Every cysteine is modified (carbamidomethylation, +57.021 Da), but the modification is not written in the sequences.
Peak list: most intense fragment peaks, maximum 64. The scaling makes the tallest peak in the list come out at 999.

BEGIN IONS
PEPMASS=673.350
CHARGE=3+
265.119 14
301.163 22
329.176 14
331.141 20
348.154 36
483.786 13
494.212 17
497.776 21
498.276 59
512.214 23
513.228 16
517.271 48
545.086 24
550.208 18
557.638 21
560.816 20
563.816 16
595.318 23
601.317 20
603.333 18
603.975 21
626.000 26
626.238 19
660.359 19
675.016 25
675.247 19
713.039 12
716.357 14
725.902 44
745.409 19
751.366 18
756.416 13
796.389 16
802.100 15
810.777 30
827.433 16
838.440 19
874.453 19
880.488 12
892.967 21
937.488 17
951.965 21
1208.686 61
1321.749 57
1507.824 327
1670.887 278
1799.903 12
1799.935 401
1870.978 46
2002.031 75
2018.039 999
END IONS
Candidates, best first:
#1 FAEYGEIK(hib)NIHLNLDR	0.90
Modifications: hydroxyisobutyrylation on K8
Elemental formula: C91H140N24O28
Explained intensity: 76%
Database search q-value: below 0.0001
Measured neutral mass: 2017.028 Da
Order not fixed by the main ion series: I10-L12, N13-R16
Assignments: 348.154 = b3, 497.776 = y8(2+), 517.271 = y4, 557.638 = y13(3+), 725.902 = y11(2+), 745.409 = y12-H2O(2+), 827.433 = y13-NH3(2+), 880.488 = y7, 1208.686 = y9, 1321.749 = y10, 1507.824 = y12, 1670.887 = y13, 1799.935 = y14, 1870.978 = y15, 2018.039 = precursor

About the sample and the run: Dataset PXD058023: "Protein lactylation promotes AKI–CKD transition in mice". In terms of species, the sample is from Mus musculus. Kidney tissue ground in liquid nitrogen and lysed in 8 M urea with deacetylase inhibitors (NAM, TSA). Proteins reduced with DTT, alkylated with iodoacetamide and digested with trypsin. Lactyl-lysine peptides enriched, analysed by LC-MS/MS on a timsTOF Pro. Conditions of this sample: material: kidney. The protease here was trypsin. Instrument of acquisition: timsTOF Pro. Note that fragments of known charge are reported as if singly charged.